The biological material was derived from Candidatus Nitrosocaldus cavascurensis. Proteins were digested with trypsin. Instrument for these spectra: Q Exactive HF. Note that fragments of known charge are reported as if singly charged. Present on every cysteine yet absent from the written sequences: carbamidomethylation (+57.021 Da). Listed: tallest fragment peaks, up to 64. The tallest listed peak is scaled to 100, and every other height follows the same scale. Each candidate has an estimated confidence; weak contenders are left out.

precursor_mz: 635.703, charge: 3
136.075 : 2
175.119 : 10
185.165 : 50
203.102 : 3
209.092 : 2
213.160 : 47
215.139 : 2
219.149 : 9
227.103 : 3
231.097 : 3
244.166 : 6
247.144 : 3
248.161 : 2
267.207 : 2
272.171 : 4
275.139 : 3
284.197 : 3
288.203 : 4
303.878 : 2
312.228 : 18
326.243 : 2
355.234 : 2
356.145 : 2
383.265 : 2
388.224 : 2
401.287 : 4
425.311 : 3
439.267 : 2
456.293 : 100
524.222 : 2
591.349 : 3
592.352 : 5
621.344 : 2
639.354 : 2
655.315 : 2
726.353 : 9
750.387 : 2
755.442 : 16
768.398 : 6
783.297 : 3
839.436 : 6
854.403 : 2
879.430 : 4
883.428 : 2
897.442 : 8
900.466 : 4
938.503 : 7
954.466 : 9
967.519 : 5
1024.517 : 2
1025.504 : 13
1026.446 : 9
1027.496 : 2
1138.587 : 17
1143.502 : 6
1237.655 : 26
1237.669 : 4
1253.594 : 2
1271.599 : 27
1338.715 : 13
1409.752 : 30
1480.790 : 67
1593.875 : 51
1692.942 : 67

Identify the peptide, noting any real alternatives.
* VIVIAATNRPN[+0.9840]AIDPALR - fairly confident, 95%

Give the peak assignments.
456.29,y4
1480.79,y14
1692.94,y16
1593.88,y15
185.17,a2
213.16,b2
1409.75,y13
312.23,b3
755.44,y7
1338.72,y12
175.12,y1
967.52,y9
1237.67,y11
288.20,y2
284.20,int(VIA)
425.31,b4
439.27,y4-NH3
326.24,int(IVI)
355.23,int(VIAA)